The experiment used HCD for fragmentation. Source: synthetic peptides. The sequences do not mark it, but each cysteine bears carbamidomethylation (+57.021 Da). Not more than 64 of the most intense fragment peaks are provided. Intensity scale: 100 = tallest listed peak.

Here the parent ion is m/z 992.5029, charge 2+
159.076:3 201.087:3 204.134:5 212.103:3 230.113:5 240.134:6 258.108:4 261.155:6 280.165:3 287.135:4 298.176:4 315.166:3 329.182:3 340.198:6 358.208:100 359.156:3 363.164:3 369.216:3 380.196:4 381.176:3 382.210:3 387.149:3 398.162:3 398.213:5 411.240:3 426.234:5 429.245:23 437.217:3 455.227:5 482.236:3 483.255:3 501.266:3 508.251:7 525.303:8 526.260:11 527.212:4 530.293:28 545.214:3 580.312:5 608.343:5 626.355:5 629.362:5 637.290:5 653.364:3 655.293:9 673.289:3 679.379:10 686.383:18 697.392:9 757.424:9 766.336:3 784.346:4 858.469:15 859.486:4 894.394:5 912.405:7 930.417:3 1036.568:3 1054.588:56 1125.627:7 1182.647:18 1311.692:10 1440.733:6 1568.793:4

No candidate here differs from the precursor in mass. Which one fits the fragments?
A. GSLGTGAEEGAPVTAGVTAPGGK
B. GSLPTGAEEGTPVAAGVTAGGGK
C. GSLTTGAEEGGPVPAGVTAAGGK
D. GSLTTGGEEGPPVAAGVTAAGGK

Answer: A
Matched b and y ions: 17 for A, 2 for B, 2 for C and 2 for D.

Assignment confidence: firm, 99%
Ions assigned: 358.208 = y4, 1054.588 = y12, 530.293 = y6, 429.245 = y5, 686.383 = y8, 1182.647 = y14, 858.469 = y10, 526.260 = b7-H2O, 1311.692 = y15, 757.424 = y9, 525.303 = PVTAGV internal, 912.405 = b11-H2O, 1125.627 = y13, 261.155 = y3, 1440.733 = y16, 340.198 = y4-H2O, 240.134 = b3-H2O, 426.234 = PVTAG internal, 455.227 = b6-H2O, 629.362 = y7, 230.113 = TGA internal, 204.134 = y2, 784.346 = b9-H2O, 1568.793 = y18, 298.176 = PVT internal, 258.108 = GAE internal, 287.135 = GTGA internal, 329.182 = LGTG internal, 369.216 = APVT internal, 387.149 = GAEE internal, 930.417 = b11, 280.165 = PVT-H2O internal, 359.156 = TGAE internal, 212.103 = PGG internal, 315.166 = b4, 159.076 = GT internal, 201.087 = AE internal